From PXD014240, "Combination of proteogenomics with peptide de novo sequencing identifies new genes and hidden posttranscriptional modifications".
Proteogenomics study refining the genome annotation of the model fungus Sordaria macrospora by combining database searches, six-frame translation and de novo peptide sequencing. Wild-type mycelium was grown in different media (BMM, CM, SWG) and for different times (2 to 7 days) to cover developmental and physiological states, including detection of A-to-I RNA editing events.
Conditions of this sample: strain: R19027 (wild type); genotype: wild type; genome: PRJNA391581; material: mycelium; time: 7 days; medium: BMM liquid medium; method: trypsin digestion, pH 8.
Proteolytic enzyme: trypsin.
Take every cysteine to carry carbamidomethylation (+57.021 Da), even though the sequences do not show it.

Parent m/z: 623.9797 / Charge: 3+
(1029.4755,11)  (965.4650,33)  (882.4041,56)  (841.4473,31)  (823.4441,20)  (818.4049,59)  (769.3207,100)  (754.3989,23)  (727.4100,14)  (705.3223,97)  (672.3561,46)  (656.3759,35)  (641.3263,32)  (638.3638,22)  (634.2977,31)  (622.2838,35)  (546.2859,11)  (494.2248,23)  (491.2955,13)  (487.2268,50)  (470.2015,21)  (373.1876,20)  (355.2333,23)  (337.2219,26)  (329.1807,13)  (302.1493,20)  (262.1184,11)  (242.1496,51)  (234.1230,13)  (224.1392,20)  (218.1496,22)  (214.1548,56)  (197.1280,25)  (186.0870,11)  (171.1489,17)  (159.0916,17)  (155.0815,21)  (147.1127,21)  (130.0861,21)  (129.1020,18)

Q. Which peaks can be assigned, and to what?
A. 769.3207 [y6] | 705.3223 [y6-CH4SO] | 818.4049 [y7-CH4SO] | 882.4041 [y7] | 214.1548 [a2] | 242.1496 [b2] | 487.2268 [int(PGFAN)] | 656.3759 [b6] | 622.2838 [y5] | 841.4473 [b8] | 634.2977 [int(PGFANF)] | 337.2219 [b3-H2O] | 494.2248 [y4] | 355.2333 [b3] | 638.3638 [b6-H2O] | 218.1496 [y2] | 155.0815 [int(PG)] | 130.0861 [y1-NH3] | 147.1127 [y1] | 224.1392 [b2-H2O] | 373.1876 [int(PGFA)] | 823.4441 [b8-H2O] | 302.1493 [int(PGF)] | 129.1020 [y1-H2O] | 727.4100 [b7] | 329.1807 [y3-H2O] | 491.2955 [b5-H2O] | 234.1230 [int(NF-CO)] | 186.0870 [int(AN)] | 1029.4755 [y8] | 262.1184 [int(NF)]

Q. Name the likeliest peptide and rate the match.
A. QIIPGFANFLM[Oxidation]QM[Oxidation]EAK, 0.99

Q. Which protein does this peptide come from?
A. Importin N-terminal domain-containing protein (SMACR_02551, A0A8S8ZGY0), residues 918 to 933.